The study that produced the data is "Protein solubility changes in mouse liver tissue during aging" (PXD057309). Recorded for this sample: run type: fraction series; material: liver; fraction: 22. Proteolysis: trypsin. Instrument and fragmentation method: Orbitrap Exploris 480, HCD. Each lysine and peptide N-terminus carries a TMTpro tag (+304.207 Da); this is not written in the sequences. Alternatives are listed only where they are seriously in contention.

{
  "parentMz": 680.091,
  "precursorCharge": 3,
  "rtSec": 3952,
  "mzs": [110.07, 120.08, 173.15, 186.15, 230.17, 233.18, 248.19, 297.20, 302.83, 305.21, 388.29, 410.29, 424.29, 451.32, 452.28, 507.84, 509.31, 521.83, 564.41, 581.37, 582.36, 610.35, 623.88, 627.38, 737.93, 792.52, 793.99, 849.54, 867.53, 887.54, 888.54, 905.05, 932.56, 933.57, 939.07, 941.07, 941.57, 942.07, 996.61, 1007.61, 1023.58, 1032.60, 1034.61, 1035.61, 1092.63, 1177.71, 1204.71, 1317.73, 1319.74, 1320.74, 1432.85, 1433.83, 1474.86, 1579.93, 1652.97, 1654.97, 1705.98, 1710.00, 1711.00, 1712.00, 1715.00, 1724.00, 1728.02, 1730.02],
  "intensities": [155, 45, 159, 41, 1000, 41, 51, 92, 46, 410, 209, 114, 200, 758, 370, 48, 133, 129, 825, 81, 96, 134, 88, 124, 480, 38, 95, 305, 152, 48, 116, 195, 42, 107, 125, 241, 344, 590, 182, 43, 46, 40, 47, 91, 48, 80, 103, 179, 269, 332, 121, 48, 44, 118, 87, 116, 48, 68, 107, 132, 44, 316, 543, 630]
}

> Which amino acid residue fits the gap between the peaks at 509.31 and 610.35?
The residue mass of threonine (T) is 101.05, which matches the gap of 101.04.

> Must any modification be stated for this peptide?
No reportable modification.

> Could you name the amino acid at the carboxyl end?
K = lysine.

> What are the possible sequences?
FGTKFGLDLK 0.99

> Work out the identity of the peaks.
{"120.08": "imm. F", "305.21": "cleaved tag", "424.29": "a1", "451.32": "y1", "452.28": "b1", "509.31": "b2", "521.83": "b4++", "564.41": "y2", "582.36": "a3", "610.35": "b3", "623.88": "b6++", "737.93": "b8++", "792.52": "y4", "793.99": "y9++", "849.54": "y5", "996.61": "y6", "1474.86": "b8"}